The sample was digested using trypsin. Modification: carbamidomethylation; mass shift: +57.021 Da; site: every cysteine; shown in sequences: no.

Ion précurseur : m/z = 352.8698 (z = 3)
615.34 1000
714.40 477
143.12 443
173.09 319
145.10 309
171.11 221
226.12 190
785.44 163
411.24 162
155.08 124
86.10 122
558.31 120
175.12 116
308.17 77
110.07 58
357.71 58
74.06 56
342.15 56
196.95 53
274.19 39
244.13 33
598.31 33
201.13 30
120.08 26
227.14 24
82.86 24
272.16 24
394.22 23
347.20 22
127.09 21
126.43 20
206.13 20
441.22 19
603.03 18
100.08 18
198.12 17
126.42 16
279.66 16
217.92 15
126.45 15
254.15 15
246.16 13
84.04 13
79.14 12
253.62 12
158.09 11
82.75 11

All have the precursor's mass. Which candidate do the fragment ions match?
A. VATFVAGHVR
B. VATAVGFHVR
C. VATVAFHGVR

VATAVGFHVR, choice B. The b and y ions that match come to 7 for A, 13 for B and 7 for C.

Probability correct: 99%
Peak annotations:
m/z 175.12: y1+
m/z 274.19: y2+
m/z 411.24: y3+
m/z 206.13: y3++
m/z 558.31: y4+
m/z 279.66: y4++
m/z 615.34: y5+
m/z 308.17: y5++
m/z 714.40: y6+
m/z 357.71: y6++
m/z 785.44: y7+
m/z 171.11: b2+
m/z 272.16: b3+
m/z 158.09: y1-NH3+
m/z 394.22: y3-NH3+
m/z 598.31: y5-NH3+
m/z 254.15: b3-H2O+
m/z 143.12: a2+
m/z 145.10: AT-CO internal
m/z 155.08: AT-H2O internal
m/z 173.09: AT internal
m/z 226.12: ATA-H2O internal
m/z 244.13: ATA internal
m/z 342.15: GFH internal
m/z 441.22: VGFH internal
m/z 74.06: immonium T
m/z 110.07: immonium H
m/z 120.08: immonium F